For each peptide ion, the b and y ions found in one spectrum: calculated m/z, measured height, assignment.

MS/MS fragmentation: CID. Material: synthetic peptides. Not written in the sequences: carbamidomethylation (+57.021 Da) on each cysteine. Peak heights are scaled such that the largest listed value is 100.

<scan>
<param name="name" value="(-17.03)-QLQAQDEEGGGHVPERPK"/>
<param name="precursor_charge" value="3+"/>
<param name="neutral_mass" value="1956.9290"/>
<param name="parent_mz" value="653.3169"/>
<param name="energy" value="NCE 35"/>
<moz>225.1234 313.6847 353.1819 363.2189 400.2667 424.2191 488.7698 517.2805 529.3093 552.2776 581.8018 626.3621 646.3231 667.3046 703.8366 767.8658 803.3844 857.8926 867.4137 1332.5815</moz>
<abundance>4 15 44 2 1 15 2 12 2 4 11 7 7 2 95 57 100 1 1 6</abundance>
<label>"b2" "y5++" "b3" "y6++" "y3" "b4" "y9++" "y10++" "y4" "b5" "y11++" "y5" "y12++" "b6" "y13++" "y14++" "y15++" "b16++" "y16++" "b13"</label>
</scan>

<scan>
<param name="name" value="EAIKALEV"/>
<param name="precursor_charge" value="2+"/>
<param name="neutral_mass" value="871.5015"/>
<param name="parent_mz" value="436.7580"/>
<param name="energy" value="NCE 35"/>
<moz>201.0870 247.1288 314.1711 336.7182 360.2129 378.2185 431.2500 442.2660 559.3450 626.3872 672.4291 755.4298</moz>
<abundance>7 100 30 15 15 30 7 15 74 11 15 41</abundance>
<label>"b2" "y2" "b3" "y6++" "y3" "b7++" "y4" "b4" "y5" "b6" "y6" "b7"</label>
</scan>

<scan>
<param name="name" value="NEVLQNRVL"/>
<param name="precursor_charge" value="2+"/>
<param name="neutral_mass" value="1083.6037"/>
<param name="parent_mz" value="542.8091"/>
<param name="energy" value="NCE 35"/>
<moz>231.1703 244.0928 315.1901 343.1612 387.2714 421.2664 427.7276 456.2453 477.2618 485.7876 501.3144 584.3038 629.3729 698.3468 742.4570 841.5254 854.4479 953.5163</moz>
<abundance>6 20 2 38 4 4 41 14 100 2 17 7 24 2 44 27 14 3</abundance>
<label>"y2" "b2" "y5++" "b3" "y3" "y7++" "b7++" "b4" "b8++" "y8++" "y4" "b5" "y5" "b6" "y6" "y7" "b7" "b8"</label>
</scan>

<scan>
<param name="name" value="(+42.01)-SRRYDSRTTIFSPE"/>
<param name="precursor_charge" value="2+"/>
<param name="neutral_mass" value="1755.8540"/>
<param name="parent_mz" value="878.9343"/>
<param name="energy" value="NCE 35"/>
<moz>286.1510 332.1452 442.2521 482.2414 532.7653 592.2977 605.3154 639.8311 713.3653 720.3423 736.3624 756.8813 794.3931 805.4077 807.3744 814.4130 950.4942 963.4755 1037.5262 1152.5531 1315.6165</moz>
<abundance>2 2 7 5 2 2 5 2 11 54 7 8 3 96 4 100 4 4 92 5 3</abundance>
<label>"b2" "y3" "b3" "b7++" "b8++" "y5" "b4" "b10++" "b11++" "b5" "y12++" "b12++" "y7" "b13++" "b6" "y13++" "y8" "b7" "y9" "y10" "y11"</label>
</scan>

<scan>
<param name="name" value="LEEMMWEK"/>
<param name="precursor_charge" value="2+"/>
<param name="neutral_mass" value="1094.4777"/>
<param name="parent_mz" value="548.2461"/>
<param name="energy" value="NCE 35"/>
<moz>243.1339 276.1554 372.1765 427.1828 462.2347 491.7041 503.2170 593.2752 634.2575 724.3157 820.3368 853.3583 949.3794 982.4009</moz>
<abundance>32 3 10 2 13 3 7 13 4 21 4 100 6 9</abundance>
<label>"b2" "y2" "b3" "y6++" "y3" "y7++" "b4" "y4" "b5" "y5" "b6" "y6" "b7" "y7"</label>
</scan>

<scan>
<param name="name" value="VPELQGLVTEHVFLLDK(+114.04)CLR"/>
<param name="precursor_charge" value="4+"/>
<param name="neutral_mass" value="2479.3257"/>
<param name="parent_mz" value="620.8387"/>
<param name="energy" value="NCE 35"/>
<moz>175.1190 197.1284 288.2030 326.1711 345.6894 403.2029 439.2551 448.2337 459.7449 472.2590 515.2732 516.2869 548.9557 567.3137 581.9785 589.8212 602.3220 624.3351 638.6804 639.3553 651.8563 678.3737 681.3666 690.3716 707.8848 719.0613 725.3904 731.7173 737.4192 762.0754 769.4119 772.4061 781.9325 794.4264 805.3985 822.9299 836.4876 838.4745 872.4642 895.9880 918.4825 929.0062 937.5353 957.5169 1017.0569 1021.5462 1031.5667 1066.5779 1078.0883 1178.6350 1203.6368</moz>
<abundance>1 4 15 4 37 21 4 45 20 6 2 9 12 33 37 10 32 3 16 21 16 10 11 16 15 32 19 1 22 37 5 13 28 100 32 40 7 10 35 32 10 5 1 19 1 4 3 2 3 4 2</abundance>
<label>"y1" "b2" "y2" "b3" "y4++" "y5++" "b4" "y3" "y6++" "y10+++" "y11+++" "y7++" "y12+++" "b5" "y13+++" "y8++" "b11++" "b6" "y15+++" "y9++" "b12++" "b17+++" "y16+++" "y4" "y10++" "y17+++" "b13++" "b18+++" "b7" "y18+++" "b19+++" "y11++" "b14++" "y19+++" "y5" "y12++" "b8" "b15++" "y13++" "b16++" "y6" "y14++" "b9" "y15++" "b17++" "y16++" "y7" "b10" "y17++" "y8" "b11"</label>
</scan>

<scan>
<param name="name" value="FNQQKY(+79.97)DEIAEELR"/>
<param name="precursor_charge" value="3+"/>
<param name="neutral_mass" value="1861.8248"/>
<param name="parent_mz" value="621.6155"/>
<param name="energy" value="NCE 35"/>
<moz>175.1190 262.1186 288.2030 309.1663 323.6690 365.7083 390.1772 417.2456 430.2296 445.1838 487.7431 502.6973 518.2358 546.2882 567.2186 609.2579 617.3253 646.3307 659.2792 673.3054 723.8005 730.4094 737.3347 788.3218 801.3640 844.8638 858.3854 859.4520 889.3604 974.4789 1004.3873 1133.4299 1217.5085 1246.5140</moz>
<abundance>2 14 38 5 1 9 12 37 6 7 6 25 12 100 75 82 35 6 50 9 27 29 8 19 8 18 10 9 5 3 3 24 2 3</abundance>
<label>"y1" "b2" "y2" "y5++" "b5++" "y6++" "b3" "y3" "y7++" "b6++" "y8++" "b7++" "b4" "y4" "b8++" "y9++" "y5" "b5" "b10++" "y10++" "b11++" "y6" "y11++" "b12++" "y12++" "b13++" "y13++" "y7" "b6" "y8" "b7" "b8" "y9" "b9"</label>
</scan>

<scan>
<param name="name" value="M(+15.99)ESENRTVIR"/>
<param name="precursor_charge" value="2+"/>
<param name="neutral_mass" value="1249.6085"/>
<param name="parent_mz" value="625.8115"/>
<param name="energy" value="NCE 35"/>
<moz>277.0853 288.2030 379.7352 387.2714 444.2565 488.3191 493.1599 552.2938 607.2028 758.4631 763.3040 864.3516 963.4200 1076.5040</moz>
<abundance>2 3 35 3 1 100 2 4 4 3 3 1 6 15</abundance>
<label>"b2" "y2" "y6++" "y3" "y7++" "y4" "b4" "y9++" "b5" "y6" "b6" "b7" "b8" "b9"</label>
</scan>

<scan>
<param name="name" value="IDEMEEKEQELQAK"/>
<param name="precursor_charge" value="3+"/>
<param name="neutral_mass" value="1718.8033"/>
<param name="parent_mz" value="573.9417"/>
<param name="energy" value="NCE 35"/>
<moz>218.1499 229.1183 346.2085 358.1609 358.7005 459.2926 487.2693 489.2014 502.7157 551.7906 566.7450 588.3351 616.3119 618.2440 631.2663 681.8321 687.8083 716.3937 746.3534 747.2866 751.8376 787.3561 803.8669 845.4363 875.3815</moz>
<abundance>1 13 2 7 2 7 8 6 4 18 6 5 34 3 4 37 1 5 100 16 3 2 64 2 2</abundance>
<label>"y2" "b2" "y3" "b3" "y6++" "y4" "y8++" "b4" "b8++" "y9++" "b9++" "y5" "y10++" "b5" "b10++" "y11++" "b11++" "y6" "y12++" "b6" "b12++" "b13++" "y13++" "y7" "b7"</label>
</scan>

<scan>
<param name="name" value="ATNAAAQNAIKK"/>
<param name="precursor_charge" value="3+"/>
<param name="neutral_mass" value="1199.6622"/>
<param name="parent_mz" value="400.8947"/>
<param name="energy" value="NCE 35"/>
<moz>173.0921 358.1721 386.7374 422.2560 457.7745 514.7960 565.3198</moz>
<abundance>8 2 5 7 8 100 9</abundance>
<label>"b2" "b4" "y7++" "y8++" "y9++" "y10++" "y11++"</label>
</scan>

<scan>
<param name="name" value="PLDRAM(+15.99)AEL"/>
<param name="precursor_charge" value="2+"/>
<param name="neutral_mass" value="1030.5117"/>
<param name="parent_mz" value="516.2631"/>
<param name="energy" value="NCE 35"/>
<moz>211.1441 261.1445 326.1711 332.1816 350.6760 386.1945 450.7158 479.2170 482.2722 553.3093 700.3447 706.3552 771.3818 821.3822 900.4244 934.4662</moz>
<abundance>4 1 3 3 8 10 100 2 3 3 13 4 11 12 11 3</abundance>
<label>"b2" "y2" "b3" "y3" "b6++" "b7++" "b8++" "y4" "b4" "b5" "b6" "y6" "b7" "y7" "b8" "y8"</label>
</scan>

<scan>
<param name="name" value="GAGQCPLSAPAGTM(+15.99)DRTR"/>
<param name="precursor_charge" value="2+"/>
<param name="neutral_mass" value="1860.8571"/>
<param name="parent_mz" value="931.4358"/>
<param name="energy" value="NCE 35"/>
<moz>276.1666 432.2677 474.1765 546.2667 547.2947 571.2293 684.3134 694.8512 771.3454 774.8665 795.3777 838.8958 842.3825 844.3799 852.3992 867.4065 902.9250 923.4363 939.4353 1010.4724 1020.4891 1067.4939 1091.5262 1168.5415 1178.5582 1430.6039 1586.7050 1687.7527</moz>
<abundance>9 100 12 6 12 3 16 34 19 16 6 6 59 6 19 78 16 69 31 28 12 6 6 3 3 81 6 19</abundance>
<label>"y2" "y3" "b5" "y10++" "y4" "b6" "b7" "y13++" "b8" "y14++" "y6" "y15++" "b9" "b17++" "y7" "y16++" "y17++" "y8" "b10" "b11" "y9" "b12" "y10" "b13" "y11" "b15" "b16" "b17"</label>
</scan>

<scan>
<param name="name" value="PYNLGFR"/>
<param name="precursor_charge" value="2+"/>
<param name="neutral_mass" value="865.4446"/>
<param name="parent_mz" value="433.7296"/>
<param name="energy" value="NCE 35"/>
<moz>175.1190 261.1234 322.1874 375.1663 379.2088 488.2504 492.2929 606.3358 692.3402 769.3992</moz>
<abundance>3 24 3 21 33 10 21 100 1 23</abundance>
<label>"y1" "b2" "y2" "b3" "y3" "b4" "y4" "y5" "b6" "y6"</label>
</scan>

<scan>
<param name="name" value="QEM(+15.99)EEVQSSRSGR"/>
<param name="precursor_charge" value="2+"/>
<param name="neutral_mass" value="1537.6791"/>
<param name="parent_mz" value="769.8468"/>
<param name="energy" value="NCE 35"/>
<moz>319.1725 389.2017 438.7359 503.2572 567.7785 641.2962 649.3376 705.8175 762.2974 876.4646 1005.5072 1364.5747</moz>
<abundance>3 2 4 6 1 14 1 3 100 7 4 2</abundance>
<label>"y3" "y7++" "y8++" "y9++" "y10++" "y11++" "y6" "y12++" "b6" "y8" "y9" "b12"</label>
</scan>